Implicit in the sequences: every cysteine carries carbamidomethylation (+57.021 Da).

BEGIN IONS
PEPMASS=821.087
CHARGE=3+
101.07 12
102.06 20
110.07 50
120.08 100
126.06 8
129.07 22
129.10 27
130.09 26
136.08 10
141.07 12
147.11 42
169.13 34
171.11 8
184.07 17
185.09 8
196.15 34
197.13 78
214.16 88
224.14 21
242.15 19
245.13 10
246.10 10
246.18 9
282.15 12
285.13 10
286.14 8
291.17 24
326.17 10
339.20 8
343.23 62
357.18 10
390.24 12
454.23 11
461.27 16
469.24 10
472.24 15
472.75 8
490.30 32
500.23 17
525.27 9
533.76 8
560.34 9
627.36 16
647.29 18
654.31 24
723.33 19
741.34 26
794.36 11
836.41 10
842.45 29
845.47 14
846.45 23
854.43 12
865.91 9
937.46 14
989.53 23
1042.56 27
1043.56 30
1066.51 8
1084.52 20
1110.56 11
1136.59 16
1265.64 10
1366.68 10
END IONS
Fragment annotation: 101.07 -> a1, 102.06 -> imm. E, 110.07 -> imm. H, 120.08 -> imm. F, 129.10 -> y1-H2O, 130.09 -> y1-NH3, 147.11 -> y1, 169.13 -> int(PV-CO), 185.09 -> int(PS), 197.13 -> int(PV), 214.16 -> a2, 224.14 -> b2-H2O, 242.15 -> b2, 245.13 -> int(FP), 246.18 -> y2, 282.15 -> int(PPS), 285.13 -> int(HF), 339.20 -> b3, 343.23 -> y3, 357.18 -> int(PSAT), 454.23 -> int(PPSAT), 490.30 -> y4, 500.23 -> int(FSQH), 525.27 -> int(PPSATA), 627.36 -> y5, 842.45 -> y7, 989.53 -> y8, 1110.56 -> y20 2+, 1136.59 -> y9, 1265.64 -> y10, 1366.68 -> y11
Best hit: QLPPSATAESLTEFFSQHFPVK
How sure: very high
Alternative assignments: none in contention
Share of listed intensity explained: 62% | Cleavages seen: 12 of 21 | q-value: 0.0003 | Observed mass: 2460.239 Da | Order not fixed by the main ion series: Q1-L2, P4-L11, S16-Q17

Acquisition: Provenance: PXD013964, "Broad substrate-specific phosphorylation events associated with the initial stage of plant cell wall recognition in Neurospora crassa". Sample origin: Neurospora crassa. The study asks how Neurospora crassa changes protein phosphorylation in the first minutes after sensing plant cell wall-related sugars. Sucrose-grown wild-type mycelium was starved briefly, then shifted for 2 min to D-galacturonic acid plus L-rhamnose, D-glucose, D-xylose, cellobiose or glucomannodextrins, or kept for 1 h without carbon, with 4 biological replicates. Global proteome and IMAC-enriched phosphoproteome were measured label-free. Recorded for this sample: strain: FGSC 2489; genotype: wild type; medium: Vogel's salts, pre-grown on 2% sucrose; treatment: cellobiose; dose: 0.5%; time: 2 minute. Digested with trypsin. Measured on Q Exactive.